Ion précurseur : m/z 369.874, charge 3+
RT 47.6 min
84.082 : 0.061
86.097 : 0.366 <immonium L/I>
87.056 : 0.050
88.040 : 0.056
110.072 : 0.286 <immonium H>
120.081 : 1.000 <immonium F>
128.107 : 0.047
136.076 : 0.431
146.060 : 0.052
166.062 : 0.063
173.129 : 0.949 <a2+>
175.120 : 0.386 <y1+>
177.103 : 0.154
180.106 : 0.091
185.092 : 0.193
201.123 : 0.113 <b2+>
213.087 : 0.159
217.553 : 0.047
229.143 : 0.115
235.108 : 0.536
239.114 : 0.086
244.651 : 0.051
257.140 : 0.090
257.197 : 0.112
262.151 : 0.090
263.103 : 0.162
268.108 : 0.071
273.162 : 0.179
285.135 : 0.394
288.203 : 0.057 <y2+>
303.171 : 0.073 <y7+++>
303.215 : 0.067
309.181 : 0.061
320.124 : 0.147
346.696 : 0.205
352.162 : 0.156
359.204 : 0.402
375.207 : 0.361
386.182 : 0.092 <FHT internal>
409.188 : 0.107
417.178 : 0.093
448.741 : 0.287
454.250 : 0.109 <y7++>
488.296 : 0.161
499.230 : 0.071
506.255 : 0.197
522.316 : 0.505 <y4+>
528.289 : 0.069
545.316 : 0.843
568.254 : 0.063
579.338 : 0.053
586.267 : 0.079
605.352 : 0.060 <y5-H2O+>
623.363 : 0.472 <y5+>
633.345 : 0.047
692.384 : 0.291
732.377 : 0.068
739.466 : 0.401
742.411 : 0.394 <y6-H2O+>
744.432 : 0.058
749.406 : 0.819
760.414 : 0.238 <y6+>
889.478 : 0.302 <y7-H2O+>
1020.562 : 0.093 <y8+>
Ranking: {"SLFHTPHLR": 0.99}
Elemental formula: C51H78N16O12
Monoisotopic mass: 1106.5985 Da
Explained intensity: 40%
Bond coverage: 7 of 8
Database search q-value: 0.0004
Protein: CDP-diacylglycerol--glycerol-3-phosphate 3-phosphatidyltransferase, mitochondrial (PGS1, Q32NB8)
Organism: Homo sapiens
Precursor neutral mass: 1106.600 Da
Further peaks fit a co-eluting peptide: PDFGFGGQKR/3 at m/z 370.19, with b2+ 213.087, y2+ 303.215, b4+ 417.178, y4+ 488.296, y5+ 545.316, y6+ 692.384, y7+ 749.406

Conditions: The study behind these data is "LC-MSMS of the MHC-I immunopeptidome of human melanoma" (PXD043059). Sample organism: Homo sapiens. Experimental condition: extract: MHC class I immunoprecipitated peptides. The samples were not digested with a protease. Data acquired on orbitrap.